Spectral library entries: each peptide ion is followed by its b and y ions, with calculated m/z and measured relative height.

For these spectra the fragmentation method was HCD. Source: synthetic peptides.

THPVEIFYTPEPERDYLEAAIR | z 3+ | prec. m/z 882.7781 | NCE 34
175.119 211 y1
239.114 610 b2
288.203 27 y2
430.277 86 y4
435.235 17 b4
564.278 16 b5
666.849 67 y11++
677.362 22 b6
779.897 29 y13++
830.420 54 y14++
835.467 73 y7
911.952 64 y15++
985.486 138 y16++
1042.028 112 y17++
1106.550 162 y18++
1156.084 92 y19++
1204.610 999 y20++

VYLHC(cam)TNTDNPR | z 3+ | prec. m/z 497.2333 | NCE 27
136.589 10 y2++
175.119 50 y1
263.139 310 b2
272.172 270 y2
301.648 70 y5++
337.160 20 b5++
376.223 10 b3
386.215 519 y3
387.684 20 b6++
444.705 80 b7++
489.209 20 y8++
495.229 60 b8++
501.242 529 y4
513.282 40 b4
552.743 30 b9++
557.738 689 y9++
602.289 509 y5
614.280 919 y10++
673.313 30 b5
695.812 999 y11++
716.332 180 y6
774.360 60 b6
817.380 120 y7
888.403 90 b7
977.411 300 y8
1114.469 30 y9

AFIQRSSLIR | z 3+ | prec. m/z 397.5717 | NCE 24
175.119 20 y1
219.113 60 b2
366.230 20 y6++
430.259 230 y7++
486.801 999 y8++
560.335 210 y9++
575.351 10 y5

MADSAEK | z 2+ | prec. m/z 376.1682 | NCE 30
147.113 270 y1
203.085 110 b2
276.155 200 y2
318.112 10 b3
347.193 130 y3
434.225 450 y4
549.251 509 y5
620.289 999 y6

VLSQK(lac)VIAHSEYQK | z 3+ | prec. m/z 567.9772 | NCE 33
147.113 386 y1
213.160 999 b2
275.171 162 y2
300.192 703 b3
396.188 126 y6++
428.250 94 b4
438.235 143 y3
488.248 128 y8++
537.783 506 y9++
628.366 161 b5
637.841 386 y10++
654.309 423 y5
701.870 117 y11++
745.386 549 y12++
791.368 412 y6
801.928 170 y13++
862.405 662 y7
975.489 886 y8
1074.558 462 y9
1274.674 317 y10

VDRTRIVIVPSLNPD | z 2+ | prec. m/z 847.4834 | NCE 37
231.098 999 y2
345.140 100 y3
371.204 40 b3
420.756 90 b7++
477.298 140 b8++
526.832 190 b9++
575.359 40 b10++
618.875 330 b11++
628.353 30 b5
642.309 100 y6
675.417 120 b12++
732.438 529 b13++
740.436 200 y13++
741.437 50 b6
780.965 80 b14++
840.505 20 b7
953.589 40 b8
1052.657 80 b9
1236.742 20 b11
1323.763 40 y12
1349.826 50 b12
1463.869 50 b13

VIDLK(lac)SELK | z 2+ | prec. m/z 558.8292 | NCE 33
147.113 123 y1
213.160 146 b2
260.197 144 y2
328.187 108 b3
389.239 31 y3
429.234 125 b7++
476.271 146 y4
509.295 14 y8++
676.388 142 y5
789.472 143 y6
857.461 11 b7
904.499 999 y7
1017.583 158 y8

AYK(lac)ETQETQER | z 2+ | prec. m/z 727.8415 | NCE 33
175.119 999 y1
235.108 69 b2
304.162 108 y2
432.220 55 y3
435.224 234 b3
533.268 156 y4
662.310 163 y5
790.369 207 y6
891.417 572 y7
922.415 52 b7
1220.575 236 y9

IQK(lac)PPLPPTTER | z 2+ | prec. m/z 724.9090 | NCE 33
175.119 114 y1
242.150 140 b2
304.162 32 y2
350.685 59 y6++
405.209 11 y3
407.227 15 y7++
442.266 252 b3
455.753 21 y8++
472.284 29 b8++
504.280 409 y9++
603.310 33 y5
604.338 24 y10++
700.362 302 y6
749.456 9 b6
813.446 31 y7
910.499 245 y8
1007.552 999 y9
1207.668 118 y10

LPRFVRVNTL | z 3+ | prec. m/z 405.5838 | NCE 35
132.102 478 y1
233.150 116 y2
367.245 43 b3
385.245 463 b6++
434.779 101 b7++
446.261 29 y4
491.801 999 b8++
502.804 43 y8++
514.314 29 b4
542.325 420 b9++
551.330 883 y9++
602.362 43 y5
613.382 87 b5
701.430 29 y6
769.483 29 b6
848.499 116 y7
868.552 29 b7